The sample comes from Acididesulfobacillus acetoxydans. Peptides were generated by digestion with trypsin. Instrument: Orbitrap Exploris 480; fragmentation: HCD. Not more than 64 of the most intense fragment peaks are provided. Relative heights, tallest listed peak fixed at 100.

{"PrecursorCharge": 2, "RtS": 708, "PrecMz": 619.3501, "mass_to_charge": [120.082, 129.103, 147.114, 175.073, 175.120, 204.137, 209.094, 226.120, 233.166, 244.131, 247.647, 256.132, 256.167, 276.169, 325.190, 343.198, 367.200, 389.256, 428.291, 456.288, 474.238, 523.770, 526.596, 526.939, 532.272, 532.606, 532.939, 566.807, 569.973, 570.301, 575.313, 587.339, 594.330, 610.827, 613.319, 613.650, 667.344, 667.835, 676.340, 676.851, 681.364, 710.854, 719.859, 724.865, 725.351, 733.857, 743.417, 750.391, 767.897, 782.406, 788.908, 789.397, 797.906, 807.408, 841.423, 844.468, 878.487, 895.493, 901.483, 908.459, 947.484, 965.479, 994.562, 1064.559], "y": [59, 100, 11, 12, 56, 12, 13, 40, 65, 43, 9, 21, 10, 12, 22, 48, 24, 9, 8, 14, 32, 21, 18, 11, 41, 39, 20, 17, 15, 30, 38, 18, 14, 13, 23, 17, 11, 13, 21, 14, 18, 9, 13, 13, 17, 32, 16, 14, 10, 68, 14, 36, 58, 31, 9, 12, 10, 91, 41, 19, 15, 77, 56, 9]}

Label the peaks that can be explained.
y1 +K 147.114, y2 +G 204.137, y3 +Y 367.200, y6 +GGI 594.330, y7 +S 681.364, y8 +T 782.406, y9 +I 895.493, y10 +V 994.562, b2 +DK 244.131, b3 +V 343.198, b4 +I 456.288, y1-H2O 129.103, b2-H2O 226.120, b3-H2O 325.190, a4 428.291, precursor-NH3(2+) 610.827

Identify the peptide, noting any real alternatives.
DKVITSGGIYGK
How sure: near certain
Another precursor seems to contribute: SSVGTGDM[Oxidation]VLTR, 2+, precursor 619.81. Ions: b2 175.073, y1 175.120, y2 276.169, y3 389.256, y6 750.391, y7 807.408, y8 908.459, y9 965.479